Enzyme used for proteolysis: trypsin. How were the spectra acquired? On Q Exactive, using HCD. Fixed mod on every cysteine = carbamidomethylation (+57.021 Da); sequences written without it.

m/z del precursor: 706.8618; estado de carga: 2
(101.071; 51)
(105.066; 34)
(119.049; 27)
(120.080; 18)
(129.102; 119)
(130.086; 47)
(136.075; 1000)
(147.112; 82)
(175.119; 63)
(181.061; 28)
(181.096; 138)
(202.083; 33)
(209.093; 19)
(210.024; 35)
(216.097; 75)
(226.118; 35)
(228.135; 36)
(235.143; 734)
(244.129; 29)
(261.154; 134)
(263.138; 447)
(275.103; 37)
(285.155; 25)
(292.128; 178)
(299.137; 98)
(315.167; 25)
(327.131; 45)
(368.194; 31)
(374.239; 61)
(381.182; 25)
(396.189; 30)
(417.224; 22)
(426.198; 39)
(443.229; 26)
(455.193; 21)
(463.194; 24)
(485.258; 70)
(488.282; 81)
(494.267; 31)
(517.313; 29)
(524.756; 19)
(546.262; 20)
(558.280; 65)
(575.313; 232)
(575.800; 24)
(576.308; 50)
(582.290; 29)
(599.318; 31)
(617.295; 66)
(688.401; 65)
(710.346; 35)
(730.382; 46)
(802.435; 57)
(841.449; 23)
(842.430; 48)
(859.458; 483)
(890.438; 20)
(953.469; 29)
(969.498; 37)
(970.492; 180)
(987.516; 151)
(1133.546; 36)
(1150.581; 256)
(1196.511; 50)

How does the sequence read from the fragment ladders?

The precursor appears at m/z 706.8618 with charge 2+; its neutral mass is 1411.709 Da.

y series, read from the C-terminus, starting from water plus a proton (19.018):
y1 147.112: +128.094 = K
y2 261.154: +114.042 = N
y3 374.239: +113.085 = L/I
y4 488.282: +114.043 = N
y5 575.313: +87.031 = S
y6 688.401: +113.088 = L/I
y7 802.435: +114.034 = N
y8 859.458: +57.023 = G
y9 987.516: +128.058 = Q
y10 1150.581: +163.065 = Y
Step from the final y ion to the whole peptide (MH+): 262.14 = tentatively V + Y, order unknown

b series, N-terminal residue first, counted from a proton (1.007):
b2 263.138: +262.131 = tentatively V + Y, order unknown
b3 426.198: +163.060 = Y

That gives {262.131}YQGNLSNLNK; these steps do not settle the rest. Mass does not tell L from I, so L stands for either.

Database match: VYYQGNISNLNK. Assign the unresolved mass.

262.131 Da is VY, whose residues add up to 262.132.
Total: 1411.710 Da calculated, 1411.709 Da from the precursor.

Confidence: confident
Fragment ions:
- 136.075: Y immonium
- 235.143: a2
- 859.458: y8
- 263.138: b2
- 1150.581: y10
- 575.313: y5
- 970.492: y9-NH3
- 292.128: int YQ
- 987.516: y9
- 261.154: y2
- 129.102: y1-H2O
- 299.137: int YY-CO
- 147.112: y1
- 488.282: y4
- 485.258: y9-H2O++
- 558.280: y5-NH3
- 688.401: y6
- 374.239: y3
- 802.435: y7
- 101.071: Q immonium
- 842.430: y8-NH3
- 130.086: y1-NH3
- 327.131: int YY
- 426.198: b3
- 969.498: y9-H2O
- 1133.546: y10-NH3
- 228.135: int NI
- 202.083: int SN
- 494.267: y9++
- 244.129: y2-NH3
- 315.167: int NIS
- 285.155: int GNI
- 575.800: y10++
- 463.194: int YQGN
- 841.449: y8-H2O
- 455.193: int YYQ